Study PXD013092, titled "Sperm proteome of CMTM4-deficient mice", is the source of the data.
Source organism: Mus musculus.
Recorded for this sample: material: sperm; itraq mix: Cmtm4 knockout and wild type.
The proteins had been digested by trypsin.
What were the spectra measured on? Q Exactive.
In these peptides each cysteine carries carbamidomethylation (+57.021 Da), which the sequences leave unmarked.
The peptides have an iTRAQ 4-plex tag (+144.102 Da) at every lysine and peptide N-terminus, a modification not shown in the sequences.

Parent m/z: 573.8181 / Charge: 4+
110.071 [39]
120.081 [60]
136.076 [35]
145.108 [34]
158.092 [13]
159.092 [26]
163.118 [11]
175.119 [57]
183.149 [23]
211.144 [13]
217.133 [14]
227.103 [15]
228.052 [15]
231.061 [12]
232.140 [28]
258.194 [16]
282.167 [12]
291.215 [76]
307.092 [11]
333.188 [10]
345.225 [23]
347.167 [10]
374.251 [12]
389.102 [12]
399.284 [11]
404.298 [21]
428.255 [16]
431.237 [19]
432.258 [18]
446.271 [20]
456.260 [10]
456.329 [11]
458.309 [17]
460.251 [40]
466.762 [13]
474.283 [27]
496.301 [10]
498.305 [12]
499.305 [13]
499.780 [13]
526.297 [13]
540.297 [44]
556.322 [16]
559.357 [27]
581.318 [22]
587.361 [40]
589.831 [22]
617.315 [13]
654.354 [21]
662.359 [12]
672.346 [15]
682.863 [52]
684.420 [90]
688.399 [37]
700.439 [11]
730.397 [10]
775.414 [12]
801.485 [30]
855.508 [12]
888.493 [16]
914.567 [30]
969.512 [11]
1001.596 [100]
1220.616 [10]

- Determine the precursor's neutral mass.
  2291.243 Da, calculated as (m/z − 1.00728) × 4.

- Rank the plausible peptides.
  HNPSRPVFVEGPFPLWLR (0.99)

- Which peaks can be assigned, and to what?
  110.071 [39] imm. H
120.081 [60] imm. F
136.076 [35] n/a
145.108 [34] tag ion
158.092 [13] y1-NH3
159.092 [26] imm. W
163.118 [11] n/a
175.119 [57] y1
183.149 [23] n/a
211.144 [13] n/a
217.133 [14] n/a
227.103 [15] n/a
228.052 [15] n/a
231.061 [12] n/a
232.140 [28] n/a
258.194 [16] n/a
282.167 [12] b1
291.215 [76] n/a
307.092 [11] n/a
333.188 [10] n/a
345.225 [23] n/a
347.167 [10] n/a
374.251 [12] n/a
389.102 [12] n/a
399.284 [11] n/a
404.298 [21] n/a
428.255 [16] n/a
431.237 [19] n/a
432.258 [18] n/a
446.271 [20] n/a
456.260 [10] y7-NH3^2
456.329 [11] n/a
458.309 [17] n/a
460.251 [40] n/a
466.762 [13] b7^2
474.283 [27] y3
496.301 [10] n/a
498.305 [12] n/a
499.305 [13] n/a
499.780 [13] n/a
526.297 [13] n/a
540.297 [44] b8^2
556.322 [16] n/a
559.357 [27] n/a
581.318 [22] b9-NH3^2
587.361 [40] y4
589.831 [22] b9^2
617.315 [13] n/a
654.354 [21] b10^2
662.359 [12] n/a
672.346 [15] n/a
682.863 [52] b11^2
684.420 [90] y5
688.399 [37] n/a
700.439 [11] n/a
730.397 [10] n/a
775.414 [12] n/a
801.485 [30] n/a
855.508 [12] n/a
888.493 [16] n/a
914.567 [30] n/a
969.512 [11] n/a
1001.596 [100] n/a
1220.616 [10] n/a

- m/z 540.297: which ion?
  The ion b8^2 accounts for m/z 540.297: the first 8 residues (HNPSRPVF), charge 2+.

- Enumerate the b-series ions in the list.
  b1, b7, b8, b9, b10 and b11.

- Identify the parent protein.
  Evolutionarily conserved signaling intermediate in Toll pathway, mitochondrial (Ecsit, Q9QZH6), residues 279 to 296.